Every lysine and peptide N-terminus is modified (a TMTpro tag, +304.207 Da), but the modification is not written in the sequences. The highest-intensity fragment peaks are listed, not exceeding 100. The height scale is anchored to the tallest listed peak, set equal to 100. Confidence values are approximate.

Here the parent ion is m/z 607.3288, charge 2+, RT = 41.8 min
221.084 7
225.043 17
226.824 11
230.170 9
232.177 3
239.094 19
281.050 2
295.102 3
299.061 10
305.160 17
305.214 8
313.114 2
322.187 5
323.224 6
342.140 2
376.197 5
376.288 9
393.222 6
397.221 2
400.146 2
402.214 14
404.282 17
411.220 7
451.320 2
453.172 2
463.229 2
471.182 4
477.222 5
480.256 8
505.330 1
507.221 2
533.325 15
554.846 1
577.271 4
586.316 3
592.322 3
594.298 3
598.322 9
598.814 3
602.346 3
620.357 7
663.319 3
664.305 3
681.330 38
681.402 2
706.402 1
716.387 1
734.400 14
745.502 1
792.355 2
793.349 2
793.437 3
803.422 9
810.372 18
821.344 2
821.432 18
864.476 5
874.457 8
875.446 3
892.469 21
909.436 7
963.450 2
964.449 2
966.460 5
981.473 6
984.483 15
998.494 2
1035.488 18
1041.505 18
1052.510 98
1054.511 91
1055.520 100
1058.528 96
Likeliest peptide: VESNSAFR, 0.99
Chemical formula: C46[13C]7H85N13[15N]2O17
Calculated mass: 1212.6423 Da
Cleavages seen: 6 of 7
Protein: Tetratricopeptide repeat protein (Bd0831, Q6MPL8)
Protein positions: 408-415
Measured neutral mass: 1212.643 Da
Stretches of unproven order: F7-R8
Explained peaks:
y2	322.19
y3	393.22
y4	480.26
y5	594.30
y6	681.33
y7	810.37
b1	404.28
b2	533.33
b3	620.36
b4	734.40
b5	821.43
b6	892.47
y2-NH3	305.16
y3-NH3	376.20
y4-NH3	463.23
y5-NH3	577.27
y6-H2O	663.32
y6-NH3	664.31
y7-H2O	792.36
y7-NH3	793.35
b3-H2O	602.35
b4-H2O	716.39
b5-H2O	803.42
b6-H2O	874.46
b6-NH3	875.45
a1	376.29
a2	505.33
a4	706.40
a5	793.44
a6	864.48
precursor-H2O++	598.32
precursor-NH3++	598.81
cleaved tag	305.21

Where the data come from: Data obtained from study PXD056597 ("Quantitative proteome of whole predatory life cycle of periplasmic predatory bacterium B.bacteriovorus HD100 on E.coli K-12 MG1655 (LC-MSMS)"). Taxon: Bdellovibrio bacteriovorus HD100. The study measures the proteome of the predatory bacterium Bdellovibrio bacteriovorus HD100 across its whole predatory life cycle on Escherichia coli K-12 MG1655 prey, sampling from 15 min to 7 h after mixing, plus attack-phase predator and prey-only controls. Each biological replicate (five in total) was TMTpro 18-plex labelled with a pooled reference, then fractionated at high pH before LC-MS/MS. The protease used was trypsin. Mass spectrometer: Orbitrap Fusion Lumos.